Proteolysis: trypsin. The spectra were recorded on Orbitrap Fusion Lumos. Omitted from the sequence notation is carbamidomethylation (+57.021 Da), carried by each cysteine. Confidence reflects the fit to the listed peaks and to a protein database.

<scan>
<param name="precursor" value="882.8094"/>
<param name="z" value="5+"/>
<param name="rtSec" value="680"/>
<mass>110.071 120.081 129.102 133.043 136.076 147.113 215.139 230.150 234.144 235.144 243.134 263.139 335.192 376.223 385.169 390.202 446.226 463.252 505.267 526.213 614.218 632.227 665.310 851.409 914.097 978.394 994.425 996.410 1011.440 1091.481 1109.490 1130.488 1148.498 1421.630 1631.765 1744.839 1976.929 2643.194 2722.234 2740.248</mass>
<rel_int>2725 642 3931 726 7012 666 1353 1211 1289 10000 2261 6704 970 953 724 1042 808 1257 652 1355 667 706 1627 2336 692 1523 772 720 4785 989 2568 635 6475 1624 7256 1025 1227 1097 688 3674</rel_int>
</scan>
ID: YVIEFASTKPASESCPPESDTHMTLPLSSVHCSVSDQTSK (confidence 0.90)
Modifications: only the fixed ones; Elemental formula: C187H293N49O68S3; Precursor mass error: -0.7 ppm; Intensity explained: 90%; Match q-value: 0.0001; Measured neutral mass: 4409.011 Da; Residues the ladder does not order: Y1-V2, F5-C15, P17-H22, M23-T24, P26-L27, S28-V30, S33-V34, S35-D36
Ion assignments: imm H (110.07), imm F (120.08), y1-H2O (129.10), imm C(cam) (133.04), imm Y (136.08), y1 (147.11), internal-TL (215.14), internal-TK (230.15), y2 (234.14), a2 (235.14), internal-IE (243.13), b2 (263.14), y3 (335.19), b3 (376.22), internal-PASE (385.17), internal-IEF (390.20), y4-NH3 (446.23), y4 (463.25), b4 (505.27), internal-PPESD (526.21), y6 (665.31), y8 (851.41), y9 (1011.44), y10-H2O (1130.49), y10 (1148.50), y13 (1421.63), y15 (1631.77), y16 (1744.84), y18 (1976.93), y24 (2643.19), y25-H2O (2722.23), y25 (2740.25)